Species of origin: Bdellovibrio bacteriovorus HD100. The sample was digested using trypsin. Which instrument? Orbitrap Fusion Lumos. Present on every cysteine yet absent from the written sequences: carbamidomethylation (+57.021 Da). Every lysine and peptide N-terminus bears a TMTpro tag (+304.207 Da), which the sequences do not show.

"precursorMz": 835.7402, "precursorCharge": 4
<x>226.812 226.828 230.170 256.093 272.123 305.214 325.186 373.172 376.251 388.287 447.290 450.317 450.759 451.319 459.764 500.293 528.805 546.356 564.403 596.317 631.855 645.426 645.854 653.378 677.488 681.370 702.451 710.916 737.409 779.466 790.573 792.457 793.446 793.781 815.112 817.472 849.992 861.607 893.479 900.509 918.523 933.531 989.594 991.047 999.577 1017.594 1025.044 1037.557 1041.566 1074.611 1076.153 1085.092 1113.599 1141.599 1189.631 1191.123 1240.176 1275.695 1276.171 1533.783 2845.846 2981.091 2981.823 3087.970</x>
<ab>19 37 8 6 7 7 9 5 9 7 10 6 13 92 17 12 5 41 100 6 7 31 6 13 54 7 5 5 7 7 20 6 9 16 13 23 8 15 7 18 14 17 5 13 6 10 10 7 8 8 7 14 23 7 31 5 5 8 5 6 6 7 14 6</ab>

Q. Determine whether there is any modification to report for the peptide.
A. Negative.

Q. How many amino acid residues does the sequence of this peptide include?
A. 25 residues in total.

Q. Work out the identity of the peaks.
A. y1 = 451.319, y2 = 564.403, y3 = 677.488, y4 = 790.573, y5 = 861.607, y15^2 = 1076.153, b1 = 376.251, b2 = 447.290, b3 = 546.356, b4 = 645.426, b5 = 702.451, b6 = 817.472, b7 = 918.523, b8 = 1017.594, b9 = 1074.611, b10 = 1189.631, b13^2 = 933.531, b14^2 = 991.047, b15^2 = 1041.566, b16^2 = 1085.092, b17^2 = 1113.599, b20^2 = 1240.176, b21^2 = 1275.695, b7-18 = 900.509, b8-18 = 999.577, a8 = 989.594, int. VGD = 272.123, int. PGVA = 325.186, int. VGDT = 373.172, int. DPFK = 792.457, whole tag = 305.214

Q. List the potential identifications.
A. AAVVGDTVGDPFKDTSGPGVAILIK (firm, 99%)